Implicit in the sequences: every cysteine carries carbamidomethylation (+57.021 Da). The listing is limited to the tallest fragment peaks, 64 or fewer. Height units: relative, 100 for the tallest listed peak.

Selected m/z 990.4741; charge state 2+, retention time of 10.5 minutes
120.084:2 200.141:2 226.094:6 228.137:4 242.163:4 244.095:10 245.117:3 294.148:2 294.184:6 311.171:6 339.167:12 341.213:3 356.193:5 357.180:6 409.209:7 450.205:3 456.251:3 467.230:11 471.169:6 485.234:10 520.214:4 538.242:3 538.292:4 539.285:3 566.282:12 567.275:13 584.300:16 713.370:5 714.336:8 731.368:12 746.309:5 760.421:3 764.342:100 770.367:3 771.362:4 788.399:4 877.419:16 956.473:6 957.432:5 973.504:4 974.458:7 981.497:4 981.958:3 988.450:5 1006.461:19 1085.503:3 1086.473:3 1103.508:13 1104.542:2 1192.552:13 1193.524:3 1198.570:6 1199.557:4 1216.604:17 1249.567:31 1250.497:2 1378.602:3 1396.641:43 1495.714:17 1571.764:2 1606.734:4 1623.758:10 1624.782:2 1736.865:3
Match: ENIQVFGWEIPEEDFK - 99%
Modifications: none
Formula: C92H130N20O29
Calculated monoisotopic mass: 1978.9313 Da
Matched intensity: 86%
Bond coverage: 12 of 15
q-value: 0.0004
Observed mass: 1978.934 Da
Order not shown by the fragments: E1-N2, P11-E12, F15-K16
Ion assignments:
120.084 2 imm F
200.141 2 unassigned
226.094 6 unassigned
228.137 4 unassigned
242.163 4 unassigned
244.095 10 b2
245.117 3 unassigned
294.148 2 unassigned
294.184 6 y2
311.171 6 unassigned
339.167 12 b3-H2O
341.213 3 unassigned
356.193 5 int NIQ
357.180 6 b3
409.209 7 y3
450.205 3 unassigned
456.251 3 unassigned
467.230 11 b4-H2O
471.169 6 int PEED
485.234 10 b4
520.214 4 unassigned
538.242 3 y4
538.292 4 unassigned
539.285 3 unassigned
566.282 12 b5-H2O
567.275 13 b5-NH3
584.300 16 b5
713.370 5 b6-H2O
714.336 8 b6-NH3
731.368 12 b6
746.309 5 unassigned
760.421 3 unassigned
764.342 100 y6
770.367 3 unassigned
771.362 4 b7-NH3
788.399 4 b7
877.419 16 y7
956.473 6 b8-H2O
957.432 5 b8-NH3
973.504 4 unassigned
974.458 7 b8
981.497 4 unassigned
981.958 3 p-NH3++
988.450 5 y8-H2O
1006.461 19 y8
1085.503 3 b9-H2O
1086.473 3 b9-NH3
1103.508 13 b9
1104.542 2 unassigned
1192.552 13 y9
1193.524 3 unassigned
1198.570 6 b10-H2O
1199.557 4 b10-NH3
1216.604 17 b10
1249.567 31 y10
1250.497 2 unassigned
1378.602 3 unassigned
1396.641 43 y11
1495.714 17 y12
1571.764 2 b13
1606.734 4 y13-NH3
1623.758 10 y13
1624.782 2 unassigned
1736.865 3 y14

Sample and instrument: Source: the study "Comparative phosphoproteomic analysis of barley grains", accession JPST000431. Conditions of this sample: organism: Hordeum vulgare; material: seed embryo; extract: phosphopeptide enrichment (HAMMOC). Proteins were cut into peptides with trypsin. The mass spectrometer was TripleTOF 5600.